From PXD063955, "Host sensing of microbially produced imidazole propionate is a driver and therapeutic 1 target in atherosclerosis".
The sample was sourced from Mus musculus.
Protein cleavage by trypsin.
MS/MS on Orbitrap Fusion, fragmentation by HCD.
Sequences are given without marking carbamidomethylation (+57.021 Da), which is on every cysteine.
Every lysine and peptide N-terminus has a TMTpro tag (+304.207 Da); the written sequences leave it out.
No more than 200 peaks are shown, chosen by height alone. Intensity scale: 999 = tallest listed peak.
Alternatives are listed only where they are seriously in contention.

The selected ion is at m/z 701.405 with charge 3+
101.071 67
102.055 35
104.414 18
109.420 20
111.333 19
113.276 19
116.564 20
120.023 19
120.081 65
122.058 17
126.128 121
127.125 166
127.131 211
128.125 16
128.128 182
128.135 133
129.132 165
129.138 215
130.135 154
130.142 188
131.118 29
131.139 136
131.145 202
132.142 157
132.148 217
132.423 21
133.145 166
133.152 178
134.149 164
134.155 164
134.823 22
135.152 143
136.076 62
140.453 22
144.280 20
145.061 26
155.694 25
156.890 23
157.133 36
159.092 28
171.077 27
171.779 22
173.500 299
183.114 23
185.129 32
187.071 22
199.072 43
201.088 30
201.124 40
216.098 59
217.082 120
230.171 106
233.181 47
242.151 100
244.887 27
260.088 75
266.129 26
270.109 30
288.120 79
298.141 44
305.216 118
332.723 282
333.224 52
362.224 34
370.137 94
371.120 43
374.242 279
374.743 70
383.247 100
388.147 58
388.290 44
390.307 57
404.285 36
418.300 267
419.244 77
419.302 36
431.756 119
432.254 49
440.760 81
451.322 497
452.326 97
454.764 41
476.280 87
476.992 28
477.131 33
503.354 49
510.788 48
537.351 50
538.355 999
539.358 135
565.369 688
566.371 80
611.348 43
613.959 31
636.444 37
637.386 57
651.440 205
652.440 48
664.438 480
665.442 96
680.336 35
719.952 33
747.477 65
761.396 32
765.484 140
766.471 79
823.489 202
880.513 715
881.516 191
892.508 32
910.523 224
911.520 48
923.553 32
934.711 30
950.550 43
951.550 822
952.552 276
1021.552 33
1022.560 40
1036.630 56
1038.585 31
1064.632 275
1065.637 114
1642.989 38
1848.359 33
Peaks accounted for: y1 at 451.322, y2 at 538.355, y3 at 651.440, y4 at 766.471, y5 at 823.489, y6 at 910.523, y7 at 1038.585, b1 at 418.300, b2 at 565.369, b3 at 664.438, b4 at 765.484, b5 at 880.513, b6 at 951.550, b7 at 1064.632, y6-H2O at 892.508, y7-NH3 at 1021.552, y7-H2O++ at 510.788, b4-H2O at 747.477, a1 at 390.307, a3 at 636.444, a6 at 923.553, int. SG at 145.061, int. AL-CO at 157.133, int. VT-H2O at 183.114, int. AL at 185.129, int. DA at 187.071, int. TD-H2O at 199.072, int. VT at 201.124, int. QS at 216.098, int. TD at 217.082, int. LQ at 242.151, int. SGD at 260.088, int. TDA-H2O at 270.109, int. TDA at 288.120, int. QSGD at 388.147, imm. Q at 101.071, imm. F at 120.081, cleaved tag at 305.216, tag reporter at 126.128, tag reporter at 127.125, tag reporter at 127.131, tag reporter at 128.125, tag reporter at 128.128, tag reporter at 128.135, tag reporter at 129.132, tag reporter at 129.138, tag reporter at 130.135, tag reporter at 130.142, tag reporter at 131.139, tag reporter at 131.145, tag reporter at 132.142, tag reporter at 132.148, tag reporter at 133.145, tag reporter at 133.152, tag reporter at 134.149, tag reporter at 134.155, tag reporter at 135.152, b1 isotope at 419.302, y1 isotope at 452.326, y2 isotope at 539.358, b2 isotope at 566.371, y3 isotope at 652.440, b3 isotope at 665.442, b5 isotope at 881.516, y6 isotope at 911.520, b6 isotope at 952.552, y7-NH3 isotope at 1022.560, b7 isotope at 1065.637
Proposed sequence: LFVTDALQSGDISK, 99%
Modified residues: only the fixed ones
Molecular formula: C82[13C]14H158N18[15N]4O29
Backbone bonds with an ion: 13 of 13
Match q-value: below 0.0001
Taxon: Mus musculus